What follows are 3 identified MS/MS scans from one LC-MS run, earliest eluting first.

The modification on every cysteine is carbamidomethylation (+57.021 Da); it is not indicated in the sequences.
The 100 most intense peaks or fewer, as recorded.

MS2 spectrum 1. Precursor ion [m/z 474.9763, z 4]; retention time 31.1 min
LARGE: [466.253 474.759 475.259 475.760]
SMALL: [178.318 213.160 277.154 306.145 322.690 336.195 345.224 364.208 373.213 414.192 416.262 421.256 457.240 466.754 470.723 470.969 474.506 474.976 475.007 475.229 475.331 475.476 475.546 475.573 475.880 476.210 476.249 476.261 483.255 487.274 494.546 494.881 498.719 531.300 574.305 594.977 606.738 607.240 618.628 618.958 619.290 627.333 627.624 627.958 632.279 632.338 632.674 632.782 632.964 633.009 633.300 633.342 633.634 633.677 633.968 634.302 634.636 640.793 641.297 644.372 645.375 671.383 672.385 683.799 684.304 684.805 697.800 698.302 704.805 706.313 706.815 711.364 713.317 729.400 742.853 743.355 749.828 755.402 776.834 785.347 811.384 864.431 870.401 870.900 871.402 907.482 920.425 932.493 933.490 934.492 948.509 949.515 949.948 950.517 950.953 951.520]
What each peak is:
| m/z | ion |
|---|---|
| 345.22 | y3 +LGR |
| 416.26 | y4 +A |
| 487.27 | z5 |
| 742.85 | z14(2+) |
| 811.38 | z15(2+) +H |
| 697.80 | b12(2+) |
| 494.55 | b13(3+) +S |
| 776.83 | b14(2+) +A |
| 414.19 | c3 +MQH |
| 498.72 | c8(2+) |
| 640.79 | c11(2+) +GIN |
| 706.31 | c12(2+) +M |
| 749.83 | c13(2+) +S |
| 785.35 | c14(2+) +A |
| 870.40 | c16(2+) +LG |
| 470.72 | parent-17(4+) |
| 474.98 | parent(4+) |
| 632.96 | parent(3+) |
| 475.23 | parent(4+) isotope |
| 475.48 | parent(4+) 2nd isotope |
| 494.88 | b13(3+) isotope |
| 641.30 | c11(2+) isotope |
| 698.30 | b12(2+) isotope |
| 706.82 | c12(2+) isotope |
| 743.36 | z14(2+) isotope |
| 870.90 | c16(2+) isotope |
| 871.40 | c16(2+) 2nd isotope |
ID: MQHETQSHGINMSALGR, near certain, 99%
Bonds covered: 8 of 16

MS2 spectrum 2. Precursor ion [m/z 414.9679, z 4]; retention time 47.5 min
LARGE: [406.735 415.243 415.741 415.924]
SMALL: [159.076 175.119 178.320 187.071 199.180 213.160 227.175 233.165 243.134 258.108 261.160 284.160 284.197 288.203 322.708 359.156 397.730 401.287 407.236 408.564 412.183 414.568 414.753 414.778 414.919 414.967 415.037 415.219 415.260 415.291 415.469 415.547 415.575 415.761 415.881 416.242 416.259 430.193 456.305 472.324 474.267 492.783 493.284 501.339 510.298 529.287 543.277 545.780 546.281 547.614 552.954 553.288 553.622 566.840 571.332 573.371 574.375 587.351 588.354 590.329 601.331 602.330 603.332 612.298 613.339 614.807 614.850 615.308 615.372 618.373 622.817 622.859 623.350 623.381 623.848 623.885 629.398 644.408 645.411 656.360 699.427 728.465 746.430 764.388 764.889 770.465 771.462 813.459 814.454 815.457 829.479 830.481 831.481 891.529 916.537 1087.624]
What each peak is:
| m/z | ion |
|---|---|
| 601.33 | z11(2+) |
| 764.39 | c13(2+) |
| 412.18 | a3 |
| 414.97 | parent(4+) |
| 552.95 | parent(3+) |
| 415.22 | parent(4+) isotope |
| 553.29 | parent(3+) isotope |
| 553.62 | parent(3+) 2nd isotope |
| 764.89 | c13(2+) isotope |
ID: YFETLVKDGEKAEK, very likely, 85%
Bonds covered: 2 of 13

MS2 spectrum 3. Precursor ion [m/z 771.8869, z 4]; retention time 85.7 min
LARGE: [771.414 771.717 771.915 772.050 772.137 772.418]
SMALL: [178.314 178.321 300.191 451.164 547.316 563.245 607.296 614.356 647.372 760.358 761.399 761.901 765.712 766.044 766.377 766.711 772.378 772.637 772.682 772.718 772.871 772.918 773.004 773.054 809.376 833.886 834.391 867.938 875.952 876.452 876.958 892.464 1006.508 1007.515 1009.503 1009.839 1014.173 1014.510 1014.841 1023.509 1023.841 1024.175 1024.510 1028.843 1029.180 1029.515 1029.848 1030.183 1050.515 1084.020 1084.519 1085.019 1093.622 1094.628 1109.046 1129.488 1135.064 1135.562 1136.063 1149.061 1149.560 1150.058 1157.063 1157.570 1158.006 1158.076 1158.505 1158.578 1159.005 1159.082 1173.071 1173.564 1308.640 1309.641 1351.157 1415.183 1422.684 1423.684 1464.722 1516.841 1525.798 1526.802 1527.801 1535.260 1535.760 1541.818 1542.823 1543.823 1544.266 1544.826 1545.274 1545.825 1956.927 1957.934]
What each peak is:
| m/z | ion |
|---|---|
| 1173.07 | c22(2+) |
| 1028.84 | parent(3+) |
| 1029.18 | parent(3+) isotope |
| 1029.52 | parent(3+) 2nd isotope |
| 1029.85 | parent(3+) 3rd isotope |
| 1173.56 | c22(2+) isotope |
ID: WTNINGIGNHDLAPGEIATHSEAINGQVR, near certain, 99%
Bonds covered: 1 of 28

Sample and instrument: Recorded for this sample: organism: Homo sapiens; method: Orbitrap Fusion Lumos, trypsin digest, EThcD. Protease used: trypsin. The spectra were recorded with EThcD fragmentation.